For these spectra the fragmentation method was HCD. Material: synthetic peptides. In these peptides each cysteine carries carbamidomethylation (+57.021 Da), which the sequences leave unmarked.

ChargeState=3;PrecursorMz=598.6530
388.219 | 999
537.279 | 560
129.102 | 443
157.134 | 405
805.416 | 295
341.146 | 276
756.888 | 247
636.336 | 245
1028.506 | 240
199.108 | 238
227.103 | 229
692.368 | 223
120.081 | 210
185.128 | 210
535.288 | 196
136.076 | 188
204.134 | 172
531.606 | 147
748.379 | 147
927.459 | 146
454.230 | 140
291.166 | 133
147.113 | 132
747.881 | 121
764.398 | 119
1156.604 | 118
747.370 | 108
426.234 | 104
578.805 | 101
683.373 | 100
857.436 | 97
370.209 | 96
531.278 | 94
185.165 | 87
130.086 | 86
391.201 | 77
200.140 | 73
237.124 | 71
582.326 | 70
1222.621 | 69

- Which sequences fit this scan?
  LAPENLKTYQTFPSGK
Confidence: 99%
Other candidates: n/a

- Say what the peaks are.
  388.22 y4
537.28 y14 3+
129.10 y1-H2O
157.13 a2
805.42 y14 2+
341.15 int(PEN)
756.89 y13 2+
636.34 y6
1028.51 y9
199.11 int(PE-CO)
227.10 int(PE)
692.37 y12 2+
120.08 imm. F
185.13 b2
535.29 y5
136.08 imm. Y
204.13 y2
748.38 y13-NH3 2+
927.46 y8
454.23 int(PENL)
291.17 y3
147.11 y1
747.88 y13-H2O 2+
764.40 y7
1156.60 y10
747.37 y7-NH3
578.81 y10 2+
683.37 int(PENLKT)
370.21 y4-H2O
130.09 y1-NH3
582.33 int(PENLK)